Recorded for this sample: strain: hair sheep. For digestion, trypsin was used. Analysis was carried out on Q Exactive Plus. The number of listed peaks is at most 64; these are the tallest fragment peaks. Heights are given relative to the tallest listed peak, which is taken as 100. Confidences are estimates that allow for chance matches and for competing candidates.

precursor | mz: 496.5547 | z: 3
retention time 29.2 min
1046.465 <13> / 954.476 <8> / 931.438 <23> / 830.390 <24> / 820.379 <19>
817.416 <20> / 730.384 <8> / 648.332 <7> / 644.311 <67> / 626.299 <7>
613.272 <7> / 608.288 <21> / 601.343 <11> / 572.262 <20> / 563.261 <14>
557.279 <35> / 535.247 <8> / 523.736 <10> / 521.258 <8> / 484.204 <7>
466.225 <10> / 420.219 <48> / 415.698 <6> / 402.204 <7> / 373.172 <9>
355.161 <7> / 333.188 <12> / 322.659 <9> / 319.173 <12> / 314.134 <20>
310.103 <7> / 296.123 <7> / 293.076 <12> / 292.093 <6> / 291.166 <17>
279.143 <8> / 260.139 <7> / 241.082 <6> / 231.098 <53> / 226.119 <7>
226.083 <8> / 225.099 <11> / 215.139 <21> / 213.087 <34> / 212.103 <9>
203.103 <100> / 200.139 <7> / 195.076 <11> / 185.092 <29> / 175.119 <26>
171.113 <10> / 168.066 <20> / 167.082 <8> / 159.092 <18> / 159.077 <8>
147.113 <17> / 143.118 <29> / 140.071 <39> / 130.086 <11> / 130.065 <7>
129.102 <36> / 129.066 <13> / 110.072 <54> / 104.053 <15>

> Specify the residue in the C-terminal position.
Arginine (R)

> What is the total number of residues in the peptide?
A total of 13 residues.

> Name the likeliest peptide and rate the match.
TENPDTWSHSTGR
Confidence: 99%
Also possible: nothing close

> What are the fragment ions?
175.12 = y1+; 333.19 = y3+; 420.22 = y4+; 557.28 = y5+; 279.14 = y5++; 644.31 = y6+; 322.66 = y6++; 830.39 = y7+; 415.70 = y7++; 931.44 = y8+; 466.23 = y8++; 1046.47 = y9+; 523.74 = y9++; 572.26 = y10++; 231.10 = b2+; 626.30 = y6-H2O+; 563.26 = y10-H2O++; 213.09 = b2-H2O+; 203.10 = a2+; 159.08 = int. TG; 212.10 = int. NP; 225.10 = int. SH; 296.12 = int. PDT-H2O; 314.13 = int. PDT; 110.07 = immonium H; 159.09 = immonium W
Likely interfering peptide: LEQC[+57.0215]HSEANLQR (3+, m/z 495.57): 601.34 = y5+; 730.38 = y6+; 817.42 = y7+; 954.48 = y8+